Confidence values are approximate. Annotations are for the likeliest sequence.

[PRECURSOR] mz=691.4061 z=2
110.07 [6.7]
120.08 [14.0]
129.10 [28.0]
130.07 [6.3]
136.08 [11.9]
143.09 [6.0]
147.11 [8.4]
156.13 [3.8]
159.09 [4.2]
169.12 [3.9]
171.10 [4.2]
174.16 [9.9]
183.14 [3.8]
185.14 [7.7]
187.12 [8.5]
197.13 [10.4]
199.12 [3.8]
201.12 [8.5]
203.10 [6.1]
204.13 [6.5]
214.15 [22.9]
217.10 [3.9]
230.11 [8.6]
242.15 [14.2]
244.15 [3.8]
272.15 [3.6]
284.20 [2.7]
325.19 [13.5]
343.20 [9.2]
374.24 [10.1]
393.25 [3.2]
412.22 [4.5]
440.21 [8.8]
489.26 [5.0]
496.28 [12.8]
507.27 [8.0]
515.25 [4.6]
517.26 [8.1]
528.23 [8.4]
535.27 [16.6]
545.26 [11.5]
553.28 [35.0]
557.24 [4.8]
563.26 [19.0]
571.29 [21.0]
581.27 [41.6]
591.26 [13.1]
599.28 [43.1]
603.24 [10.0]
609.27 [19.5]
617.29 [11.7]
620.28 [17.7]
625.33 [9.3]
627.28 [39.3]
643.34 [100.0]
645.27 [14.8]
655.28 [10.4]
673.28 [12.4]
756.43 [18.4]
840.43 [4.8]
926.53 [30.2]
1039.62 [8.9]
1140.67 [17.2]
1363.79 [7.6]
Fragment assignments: 204.13 (y2 +GK); 374.24 (y4 +GI); 489.26 (y5 +D); 643.34 (y7 +PG); 756.43 (y8 +I); 926.53 (y10 +GL); 1039.62 (y11 +I); 1140.67 (y12 +T); 242.15 (b2 +QL); 343.20 (b3 +T); 625.33 (y7-H2O); 325.19 (b3-H2O); 496.28 (b5-NH3); 214.15 (a2); 284.20 (IGL internal); 440.21 (PGDGI internal)
Possible sequences:
  QLTIGLIPGDGIGK (98%)
Modifications: none; Molecular formula: C62H108N16O19; Observed mass: 1380.798 Da

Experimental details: Peptides were produced with trypsin as the protease.